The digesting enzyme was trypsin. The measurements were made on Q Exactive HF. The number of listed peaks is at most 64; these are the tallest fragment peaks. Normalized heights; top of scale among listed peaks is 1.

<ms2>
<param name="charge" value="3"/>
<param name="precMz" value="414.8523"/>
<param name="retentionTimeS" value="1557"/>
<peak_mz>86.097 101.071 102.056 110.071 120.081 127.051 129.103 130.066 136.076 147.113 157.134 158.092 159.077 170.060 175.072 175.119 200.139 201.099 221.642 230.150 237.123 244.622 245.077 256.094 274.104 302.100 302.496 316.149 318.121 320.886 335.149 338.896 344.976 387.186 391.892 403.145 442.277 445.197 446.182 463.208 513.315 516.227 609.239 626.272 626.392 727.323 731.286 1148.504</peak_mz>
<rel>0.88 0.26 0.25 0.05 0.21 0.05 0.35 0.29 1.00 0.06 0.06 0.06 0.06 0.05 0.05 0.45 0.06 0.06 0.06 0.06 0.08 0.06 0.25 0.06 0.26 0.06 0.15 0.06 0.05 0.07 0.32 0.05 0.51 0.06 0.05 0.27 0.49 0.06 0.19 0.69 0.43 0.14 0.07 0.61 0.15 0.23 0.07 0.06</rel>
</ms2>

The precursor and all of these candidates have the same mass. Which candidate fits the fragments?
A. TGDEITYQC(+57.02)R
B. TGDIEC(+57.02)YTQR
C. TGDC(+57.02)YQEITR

Answer: A, TGDEITYQC(+57.02)R. Ion matches (b and y): 9 for A, 6 for B and 3 for C.

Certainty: 99%
Ions assigned: imm L/I 86.097; imm Q 101.071; imm E 102.056; imm Y 136.076; y1-NH3 158.092; b2 159.077; y1 175.119; int(DE) 245.077; b3-H2O 256.094; b3 274.104; int(GDE) 302.100; y2-NH3 318.121; y2 335.149; b4 403.145; y3-H2O 445.197; y3-NH3 446.182; y3 463.208; b5 516.227; y4 626.272; y5 727.323